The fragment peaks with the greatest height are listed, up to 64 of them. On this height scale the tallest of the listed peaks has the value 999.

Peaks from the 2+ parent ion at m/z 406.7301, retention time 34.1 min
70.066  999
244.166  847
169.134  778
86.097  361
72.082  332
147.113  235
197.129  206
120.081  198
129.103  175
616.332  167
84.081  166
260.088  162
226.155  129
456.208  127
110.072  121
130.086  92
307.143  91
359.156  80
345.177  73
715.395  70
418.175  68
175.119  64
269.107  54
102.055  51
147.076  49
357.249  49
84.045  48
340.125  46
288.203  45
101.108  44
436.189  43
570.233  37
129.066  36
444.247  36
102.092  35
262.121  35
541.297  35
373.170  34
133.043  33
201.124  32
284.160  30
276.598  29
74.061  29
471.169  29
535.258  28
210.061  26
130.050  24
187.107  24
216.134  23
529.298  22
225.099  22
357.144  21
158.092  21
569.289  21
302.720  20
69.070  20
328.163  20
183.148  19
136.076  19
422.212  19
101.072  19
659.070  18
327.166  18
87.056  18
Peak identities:
| m/z | ion |
|---|---|
| 70.066 | imm P |
| 244.166 | y2 |
| 169.134 | a2 |
| 86.097 | imm L/I |
| 72.082 | imm V |
| 147.113 | y1 |
| 197.129 | b2 |
| 129.103 | y1-H2O |
| 616.332 | y6 |
| 84.081 | imm K-NH3 |
| 260.088 | SGD internal |
| 226.155 | y2-H2O |
| 456.208 | b5 |
| 130.086 | y1-NH3 |
| 359.156 | VSGD internal |
| 715.395 | y7 |
| 357.249 | y3 |
| 101.108 | imm K |
| 541.297 | a6 |
| 373.170 | SGDI internal |
| 284.160 | b3 |
| 187.107 | VS internal |
| 529.298 | y5 |
| 569.289 | b6 |
Candidates, best first:
  PVSGDIPK	0.80
  GDSVPIPK	0.15
More than one peptide fits the precursor and some of the fragments.
Neutral mass: 811.446 Da

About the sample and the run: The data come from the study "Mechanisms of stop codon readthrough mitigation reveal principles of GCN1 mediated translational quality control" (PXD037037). Organisms in this study: Caenorhabditis elegans and Homo sapiens. Cleavage enzyme: trypsin. Instrument and fragmentation method: Q Exactive HF, HCD.